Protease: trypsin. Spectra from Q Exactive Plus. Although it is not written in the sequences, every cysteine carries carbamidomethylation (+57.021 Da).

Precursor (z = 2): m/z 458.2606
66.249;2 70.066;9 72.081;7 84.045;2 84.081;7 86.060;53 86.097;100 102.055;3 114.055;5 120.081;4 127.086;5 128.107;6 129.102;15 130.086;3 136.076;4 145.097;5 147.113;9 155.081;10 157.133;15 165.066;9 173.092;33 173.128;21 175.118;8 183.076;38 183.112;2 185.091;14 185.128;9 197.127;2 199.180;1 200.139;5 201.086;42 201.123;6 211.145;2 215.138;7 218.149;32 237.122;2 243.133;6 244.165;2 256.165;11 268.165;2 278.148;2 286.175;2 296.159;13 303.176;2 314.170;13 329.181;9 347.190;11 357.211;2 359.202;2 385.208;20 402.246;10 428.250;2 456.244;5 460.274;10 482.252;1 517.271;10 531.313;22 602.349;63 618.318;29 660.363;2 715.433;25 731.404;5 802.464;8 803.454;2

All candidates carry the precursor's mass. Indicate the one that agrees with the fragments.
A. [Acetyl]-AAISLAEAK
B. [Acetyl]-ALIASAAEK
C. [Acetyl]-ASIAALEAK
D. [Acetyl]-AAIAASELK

The answer is [Acetyl]-ASIAALEAK, option C.

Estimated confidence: 90%
Fragment matches:
y1: 147.113
y2: 218.149
y3: 347.190
y4: 460.274
y5: 531.313
y6: 602.349
y7: 715.433
y8: 802.464
b1: 114.055
b2: 201.086
b3: 314.170
b4: 385.208
b5: 456.244
y1-H2O: 129.102
y1-NH3: 130.086
y2-H2O: 200.139
y2-NH3: 201.123
y3-H2O: 329.181
b2-H2O: 183.076
b3-H2O: 296.159
a1: 86.060
a2: 173.092
a3: 286.175
a4: 357.211
a5: 428.250
int. IA-CO: 157.133
int. IA: 185.128
int. LE-CO: 215.138
int. LE: 243.133
int. IAA: 256.165
immonium E-H2O: 84.045
immonium K-NH3: 84.081
immonium L/I: 86.097
immonium E: 102.055